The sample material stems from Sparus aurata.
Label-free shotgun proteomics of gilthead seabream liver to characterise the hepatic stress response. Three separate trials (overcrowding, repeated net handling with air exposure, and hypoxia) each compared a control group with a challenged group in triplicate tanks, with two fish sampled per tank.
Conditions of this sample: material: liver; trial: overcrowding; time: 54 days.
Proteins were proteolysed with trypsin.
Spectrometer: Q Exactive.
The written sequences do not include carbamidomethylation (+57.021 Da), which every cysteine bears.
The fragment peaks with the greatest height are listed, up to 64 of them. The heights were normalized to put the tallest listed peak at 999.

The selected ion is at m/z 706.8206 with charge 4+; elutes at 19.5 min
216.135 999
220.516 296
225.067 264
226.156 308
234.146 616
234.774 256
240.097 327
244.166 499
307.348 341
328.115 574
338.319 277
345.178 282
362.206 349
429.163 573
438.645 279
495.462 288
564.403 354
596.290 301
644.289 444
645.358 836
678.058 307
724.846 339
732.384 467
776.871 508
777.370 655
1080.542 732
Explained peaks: y2 234.146 | y3 362.206 | y6 645.358 | y7 732.384 | y10 1080.542 | y14++ 776.871 | b2 216.135 | b6 644.289 | y3-NH3 345.178 | y11-H2O++ 596.290 | y13-NH3++ 724.846 | int KP 226.156 | int PDD 328.115 | int PDDT 429.163 | y14++ M+1 777.370
Peptide: SKPDDTPSDSNQSQQEPNHSPSVQSK (90%)
Mods: none
Molecular formula: C113H178N36O49
Error: -0.4 ppm
Explained intensity: 70%
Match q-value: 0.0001
Source protein: Kinesin family member 13B (KIF13B, A0A671XLT9)
Location: 1632-1657
Observed mass: 2823.253 Da